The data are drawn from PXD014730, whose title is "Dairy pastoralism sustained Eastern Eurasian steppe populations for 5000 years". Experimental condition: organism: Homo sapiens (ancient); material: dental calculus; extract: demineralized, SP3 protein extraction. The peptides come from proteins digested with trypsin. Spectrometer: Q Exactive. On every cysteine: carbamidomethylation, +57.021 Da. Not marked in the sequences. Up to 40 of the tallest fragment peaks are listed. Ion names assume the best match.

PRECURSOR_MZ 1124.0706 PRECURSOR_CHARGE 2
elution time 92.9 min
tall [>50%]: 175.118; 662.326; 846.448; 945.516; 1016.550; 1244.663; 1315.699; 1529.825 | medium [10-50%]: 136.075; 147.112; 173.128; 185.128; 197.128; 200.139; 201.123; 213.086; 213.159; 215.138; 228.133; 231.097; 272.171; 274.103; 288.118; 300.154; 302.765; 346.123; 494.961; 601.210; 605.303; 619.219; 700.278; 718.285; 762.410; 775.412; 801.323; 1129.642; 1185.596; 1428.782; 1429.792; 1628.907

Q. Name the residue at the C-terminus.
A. Lysine, written K.

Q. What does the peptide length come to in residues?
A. A total of 22 residues.

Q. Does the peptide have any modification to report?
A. Modifications to report: none.

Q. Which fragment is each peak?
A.
1315.70 y13
846.45 y8
662.33 y6
1016.55 y10
945.52 y9
1529.83 y15
1244.66 y12
201.12 int(VT)
775.41 y7
801.32 b8-H2O
619.22 b6
700.28 b7-H2O
213.09 int(ET-H2O)
605.30 y5
147.11 y1
718.29 b7
197.13 int(TI-H2O)
173.13 int(VT-CO)
1129.64 y11
346.12 int(TED)
215.14 int(TI)
231.10 int(ET)
601.21 b6-H2O
1428.78 y14
274.10 b3
1628.91 y16
300.15 int(IAD)
288.12 int(GET)
185.13 int(IA)

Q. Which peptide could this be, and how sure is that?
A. SGETEDVTIADLAVALGCGQIK
How sure: highly likely, 90%

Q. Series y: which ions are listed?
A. y1, y5, y6, y7, y8, y9, y10, y11, y12, y13, y14, y15 and y16.